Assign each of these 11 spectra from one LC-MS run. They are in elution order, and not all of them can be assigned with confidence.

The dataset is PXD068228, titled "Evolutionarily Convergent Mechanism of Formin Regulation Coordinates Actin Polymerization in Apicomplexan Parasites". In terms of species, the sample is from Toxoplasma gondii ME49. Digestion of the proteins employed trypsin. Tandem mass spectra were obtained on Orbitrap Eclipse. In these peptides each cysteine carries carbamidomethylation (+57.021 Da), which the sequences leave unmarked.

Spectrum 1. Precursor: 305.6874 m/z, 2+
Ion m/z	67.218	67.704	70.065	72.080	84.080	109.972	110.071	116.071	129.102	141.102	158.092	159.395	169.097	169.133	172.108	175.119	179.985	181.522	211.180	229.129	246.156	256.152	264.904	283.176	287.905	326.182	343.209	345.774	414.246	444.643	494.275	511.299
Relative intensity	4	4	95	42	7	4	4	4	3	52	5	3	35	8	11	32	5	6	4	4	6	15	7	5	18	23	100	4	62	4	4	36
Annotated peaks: no ion series assigned
Likeliest peptide: no confident match

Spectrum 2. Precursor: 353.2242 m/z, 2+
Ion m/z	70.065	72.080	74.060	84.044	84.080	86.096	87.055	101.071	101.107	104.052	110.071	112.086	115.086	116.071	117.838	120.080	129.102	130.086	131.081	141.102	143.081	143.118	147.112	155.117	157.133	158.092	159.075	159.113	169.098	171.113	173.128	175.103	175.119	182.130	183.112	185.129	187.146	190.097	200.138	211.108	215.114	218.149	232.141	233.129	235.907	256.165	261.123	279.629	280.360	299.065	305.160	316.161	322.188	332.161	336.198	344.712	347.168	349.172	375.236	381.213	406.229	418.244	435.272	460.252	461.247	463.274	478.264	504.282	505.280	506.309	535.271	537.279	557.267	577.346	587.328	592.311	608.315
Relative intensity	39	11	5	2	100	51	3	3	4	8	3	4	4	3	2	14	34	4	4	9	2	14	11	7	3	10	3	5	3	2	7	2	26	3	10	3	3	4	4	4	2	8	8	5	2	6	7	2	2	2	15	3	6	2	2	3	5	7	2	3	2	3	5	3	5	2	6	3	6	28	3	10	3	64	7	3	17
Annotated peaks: no ion series assigned
Likeliest peptide: no peptide assigned

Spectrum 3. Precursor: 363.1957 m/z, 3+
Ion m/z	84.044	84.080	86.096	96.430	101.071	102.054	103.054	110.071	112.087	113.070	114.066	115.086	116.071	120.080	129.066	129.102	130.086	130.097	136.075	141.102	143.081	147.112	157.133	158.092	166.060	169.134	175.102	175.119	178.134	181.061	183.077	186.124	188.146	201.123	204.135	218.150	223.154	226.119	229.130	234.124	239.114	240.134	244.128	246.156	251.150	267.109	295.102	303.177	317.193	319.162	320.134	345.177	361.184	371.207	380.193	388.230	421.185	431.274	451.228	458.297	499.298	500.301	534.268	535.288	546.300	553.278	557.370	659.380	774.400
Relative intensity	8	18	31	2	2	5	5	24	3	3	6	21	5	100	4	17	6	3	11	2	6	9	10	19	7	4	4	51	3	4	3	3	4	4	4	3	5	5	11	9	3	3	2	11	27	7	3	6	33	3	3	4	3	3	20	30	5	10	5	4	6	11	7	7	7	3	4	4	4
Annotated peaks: 175.119: y1, 246.156: y2, 317.193: y3, 388.230: y4, 251.150: b2, 380.193: b3, 451.228: b4, 226.119: b4^2+, 158.092: y1-17, 229.130: y2-17, 371.207: y4-17, 534.268: b5-18, 223.154: a2, 115.086: int. AA-28, 143.081: int. AA, 239.114: int. HE-28, 267.109: int. HE, 361.184: int. FAAA, 84.044: Imm-E-18, 86.096: Imm-L/I, 102.054: Imm-E, 110.071: Imm-H, 112.087: Imm-R-17, 120.080: Imm-F
Likeliest peptide: LHEATFAAAR picked at isotope +1 [probable, 90%]
Modified residues: none; Theoretical neutral mass: 1085.5618 Da; Residues whose order the peaks leave open: L1-H2, T5-F6

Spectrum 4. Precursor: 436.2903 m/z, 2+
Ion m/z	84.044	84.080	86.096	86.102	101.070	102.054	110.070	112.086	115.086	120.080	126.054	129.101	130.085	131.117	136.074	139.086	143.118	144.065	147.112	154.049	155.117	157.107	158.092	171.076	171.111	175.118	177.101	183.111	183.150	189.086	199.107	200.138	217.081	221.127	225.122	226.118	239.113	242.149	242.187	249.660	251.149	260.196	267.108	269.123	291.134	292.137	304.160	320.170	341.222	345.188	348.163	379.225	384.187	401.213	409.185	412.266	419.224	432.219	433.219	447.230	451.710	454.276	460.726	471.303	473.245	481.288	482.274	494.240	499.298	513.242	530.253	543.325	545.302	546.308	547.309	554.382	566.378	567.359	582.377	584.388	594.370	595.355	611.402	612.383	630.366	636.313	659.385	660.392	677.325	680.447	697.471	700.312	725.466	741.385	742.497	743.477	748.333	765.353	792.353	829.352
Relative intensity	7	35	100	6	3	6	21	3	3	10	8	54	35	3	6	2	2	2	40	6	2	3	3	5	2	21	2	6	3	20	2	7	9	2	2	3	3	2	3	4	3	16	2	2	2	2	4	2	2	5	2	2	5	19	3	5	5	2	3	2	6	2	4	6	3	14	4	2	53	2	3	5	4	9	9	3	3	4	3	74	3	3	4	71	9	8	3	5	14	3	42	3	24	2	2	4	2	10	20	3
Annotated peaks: 147.112: y1, 260.196: y2, 412.266: b4, 499.298: b5, 612.383: b6, 725.466: b7, 129.101: y1-18, 130.085: y1-17, 242.187: y2-18, 481.288: b5-18, 482.274: b5-17, 594.370: b6-18, 595.355: b6-17, 471.303: a5, 584.388: a6, 697.471: a7, 84.080: Imm-K-17, 86.096: Imm-L/I, 112.086: Imm-R-17
Likeliest peptide: RLAASILK [uncertain, 50%]

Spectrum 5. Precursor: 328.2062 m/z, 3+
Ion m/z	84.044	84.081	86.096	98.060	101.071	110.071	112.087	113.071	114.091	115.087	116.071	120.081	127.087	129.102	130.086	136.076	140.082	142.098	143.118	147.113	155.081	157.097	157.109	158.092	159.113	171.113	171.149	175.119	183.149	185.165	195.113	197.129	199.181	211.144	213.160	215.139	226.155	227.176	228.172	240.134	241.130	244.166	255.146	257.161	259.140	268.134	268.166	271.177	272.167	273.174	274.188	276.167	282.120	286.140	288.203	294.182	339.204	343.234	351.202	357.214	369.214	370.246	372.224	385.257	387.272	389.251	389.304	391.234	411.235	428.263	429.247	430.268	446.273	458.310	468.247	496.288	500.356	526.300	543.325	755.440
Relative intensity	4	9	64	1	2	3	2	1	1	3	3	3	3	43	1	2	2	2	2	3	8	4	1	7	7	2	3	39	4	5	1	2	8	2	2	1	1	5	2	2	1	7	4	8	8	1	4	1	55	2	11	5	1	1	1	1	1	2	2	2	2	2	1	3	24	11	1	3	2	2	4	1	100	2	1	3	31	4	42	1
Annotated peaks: 175.119: y1, 385.257: y3, 257.161: y4^2+, 755.440: y6, 228.172: b2, 357.214: b3, 157.109: y1-18, 158.092: y1-17, 255.146: y2-17, 496.288: y4-17, 211.144: b2-17, 339.204: b3-18, 84.044: Imm-E-18, 84.081: Imm-K-17, 86.096: Imm-L/I, 101.071: Imm-Q, 112.087: Imm-R-17
Likeliest peptide: VKEIQLPR [probable, 90%]
Modified residues: none; Theoretical neutral mass: 981.5971 Da; Protein: DNA-directed RNA polymerase II RPB5 (POLR2E, A0A125YNC1); Residues whose order the peaks leave open: V1-K2, L6-P7

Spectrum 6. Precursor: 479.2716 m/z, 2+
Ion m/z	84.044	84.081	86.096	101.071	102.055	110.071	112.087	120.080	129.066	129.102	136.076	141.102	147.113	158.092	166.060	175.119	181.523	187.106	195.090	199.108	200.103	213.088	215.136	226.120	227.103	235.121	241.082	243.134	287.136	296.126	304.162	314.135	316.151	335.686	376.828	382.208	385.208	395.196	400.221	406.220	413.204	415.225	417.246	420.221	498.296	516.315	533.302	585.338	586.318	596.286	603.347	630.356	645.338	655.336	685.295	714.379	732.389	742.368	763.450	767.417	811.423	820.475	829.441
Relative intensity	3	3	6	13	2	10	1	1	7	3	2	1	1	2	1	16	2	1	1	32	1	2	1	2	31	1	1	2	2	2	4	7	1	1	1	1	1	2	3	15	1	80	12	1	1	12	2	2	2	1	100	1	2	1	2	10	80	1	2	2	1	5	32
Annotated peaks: no ion series assigned
Likeliest peptide: none found

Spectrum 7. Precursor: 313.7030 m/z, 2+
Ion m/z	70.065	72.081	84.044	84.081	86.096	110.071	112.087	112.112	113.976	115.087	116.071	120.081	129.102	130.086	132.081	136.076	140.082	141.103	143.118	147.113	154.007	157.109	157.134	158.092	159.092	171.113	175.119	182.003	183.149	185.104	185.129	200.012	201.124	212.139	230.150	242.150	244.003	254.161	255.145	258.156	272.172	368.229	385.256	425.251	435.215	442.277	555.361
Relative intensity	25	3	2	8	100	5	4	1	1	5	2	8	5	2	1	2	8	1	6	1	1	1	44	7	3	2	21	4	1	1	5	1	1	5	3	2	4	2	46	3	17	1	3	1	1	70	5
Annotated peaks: no ion series assigned
Likeliest peptide: none found

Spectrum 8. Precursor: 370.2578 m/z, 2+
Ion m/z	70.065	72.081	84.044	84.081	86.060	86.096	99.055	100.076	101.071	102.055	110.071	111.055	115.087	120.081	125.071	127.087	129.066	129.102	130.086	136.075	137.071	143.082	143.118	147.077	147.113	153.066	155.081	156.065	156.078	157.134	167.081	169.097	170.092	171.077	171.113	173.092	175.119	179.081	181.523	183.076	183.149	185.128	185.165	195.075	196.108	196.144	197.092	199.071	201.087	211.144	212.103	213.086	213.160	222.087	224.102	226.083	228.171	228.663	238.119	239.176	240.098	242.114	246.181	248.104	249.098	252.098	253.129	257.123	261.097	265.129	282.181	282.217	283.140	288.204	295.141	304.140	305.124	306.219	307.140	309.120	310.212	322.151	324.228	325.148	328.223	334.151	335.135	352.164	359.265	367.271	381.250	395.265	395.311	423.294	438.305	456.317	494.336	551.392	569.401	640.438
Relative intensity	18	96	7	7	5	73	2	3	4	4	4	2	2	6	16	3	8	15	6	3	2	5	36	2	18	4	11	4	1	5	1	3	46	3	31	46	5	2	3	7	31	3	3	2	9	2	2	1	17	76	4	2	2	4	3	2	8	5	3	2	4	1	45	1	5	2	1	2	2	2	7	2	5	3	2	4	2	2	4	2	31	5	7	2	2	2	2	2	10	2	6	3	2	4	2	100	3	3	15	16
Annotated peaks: 147.113: y1, 246.181: y2, 359.265: y3, 456.317: y4, 228.663: y4^2+, 569.401: y5, 640.438: y6, 171.113: b2, 381.250: b4, 494.336: b5, 129.102: y1-18, 130.086: y1-17, 228.171: y2-18, 438.305: y4-18, 143.118: a2, 157.134: int. AI-28, 183.149: int. IP-28, 185.128: int. AI, 185.165: int. LV-28, 211.144: int. IP, 213.160: int. LV, 282.181: int. AIP, 310.212: int. PLV, 324.228: int. IPL, 395.265: int. AIPL, 423.294: int. IPLV, 70.065: Imm-P, 72.081: Imm-V, 84.081: Imm-K-17, 86.096: Imm-L/I
Likeliest peptide: VAIPLVK [probable, 90%]
Modified residues: none; Theoretical neutral mass: 738.5004 Da; Protein: Heat shock protein 40, putative (TGME49_265310, A0A125YIC6); Residues whose order the peaks leave open: none

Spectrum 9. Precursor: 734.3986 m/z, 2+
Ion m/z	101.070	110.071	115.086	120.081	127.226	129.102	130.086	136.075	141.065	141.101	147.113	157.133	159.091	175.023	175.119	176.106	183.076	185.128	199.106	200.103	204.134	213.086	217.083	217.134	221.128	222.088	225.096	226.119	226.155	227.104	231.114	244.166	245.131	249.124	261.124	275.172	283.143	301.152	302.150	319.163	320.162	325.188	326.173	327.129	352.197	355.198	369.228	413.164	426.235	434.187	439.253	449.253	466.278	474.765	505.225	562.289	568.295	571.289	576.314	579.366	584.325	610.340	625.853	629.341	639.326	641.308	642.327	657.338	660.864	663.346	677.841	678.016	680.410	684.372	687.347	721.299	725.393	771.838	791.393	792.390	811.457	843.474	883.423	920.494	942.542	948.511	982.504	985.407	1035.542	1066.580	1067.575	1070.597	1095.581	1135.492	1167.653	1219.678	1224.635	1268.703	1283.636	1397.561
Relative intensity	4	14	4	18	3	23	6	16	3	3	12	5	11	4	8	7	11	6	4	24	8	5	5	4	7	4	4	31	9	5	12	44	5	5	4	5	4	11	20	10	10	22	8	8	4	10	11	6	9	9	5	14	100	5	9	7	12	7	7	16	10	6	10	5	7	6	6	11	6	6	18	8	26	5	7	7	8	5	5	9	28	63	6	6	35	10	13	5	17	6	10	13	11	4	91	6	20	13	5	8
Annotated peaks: 175.119: y1, 369.228: y3, 466.278: y4, 579.366: y5, 680.410: y6, 843.474: y7, 942.542: y8, 1070.597: y9, 1167.653: y10, 584.325: y10^2+, 1268.703: y11, 200.103: b2, 301.152: b3, 352.197: y3-17, 449.253: y4-17, 625.853: y11-18^2+, 183.076: b2-17, 283.143: b3-18, 725.393: precursor-18^2+, 199.106: int. TP, 226.119: int. PQ, 325.188: int. PQV, 426.235: int. TPQV, 101.070: Imm-Q, 136.075: Imm-Y
Likeliest peptide: AQTPQVYTIPPPR [secure, 99%]
Modified residues: none; Theoretical neutral mass: 1466.7882 Da; Residues whose order the peaks leave open: A1-Q2
Looks chimeric with: FTALSHPEVLEPK [z=2] - 147.113: y1, 244.166: y2, 249.124: b2, 320.162: b3, 657.338: b6, 811.457: y7, 948.511: y8, 982.504: b9, 1035.542: y9, 1095.581: b10, 1219.678: y11, 1224.635: b11

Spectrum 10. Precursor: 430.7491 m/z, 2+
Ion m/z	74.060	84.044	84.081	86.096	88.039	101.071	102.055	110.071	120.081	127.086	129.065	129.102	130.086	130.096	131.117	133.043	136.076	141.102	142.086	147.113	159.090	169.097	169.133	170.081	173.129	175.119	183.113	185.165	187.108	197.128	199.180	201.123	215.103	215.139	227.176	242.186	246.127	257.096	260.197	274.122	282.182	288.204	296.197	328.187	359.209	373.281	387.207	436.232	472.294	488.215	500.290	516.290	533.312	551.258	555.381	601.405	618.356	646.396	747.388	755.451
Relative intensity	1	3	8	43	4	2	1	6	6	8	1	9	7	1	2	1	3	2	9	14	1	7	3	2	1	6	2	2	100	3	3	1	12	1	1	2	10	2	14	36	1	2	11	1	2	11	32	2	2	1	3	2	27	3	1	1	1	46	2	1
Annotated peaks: 147.113: y1, 260.197: y2, 373.281: y3, 533.312: y4, 328.187: b3, 488.215: b4, 129.102: y1-18, 130.086: y1-17, 242.186: y2-18, 516.290: y4-17, 185.165: a2, 387.207: int. CLL, 84.081: Imm-K-17, 86.096: Imm-L/I, 88.039: Imm-D, 133.043: Imm-C(cam)
Likeliest peptide: LVDCLLK [uncertain, 60%]

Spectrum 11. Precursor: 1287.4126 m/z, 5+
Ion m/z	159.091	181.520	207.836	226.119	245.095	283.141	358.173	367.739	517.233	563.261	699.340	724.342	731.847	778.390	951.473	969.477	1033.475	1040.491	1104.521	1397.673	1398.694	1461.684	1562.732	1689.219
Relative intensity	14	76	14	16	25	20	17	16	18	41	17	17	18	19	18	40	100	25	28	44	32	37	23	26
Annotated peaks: no ion series assigned
Likeliest peptide: no confident match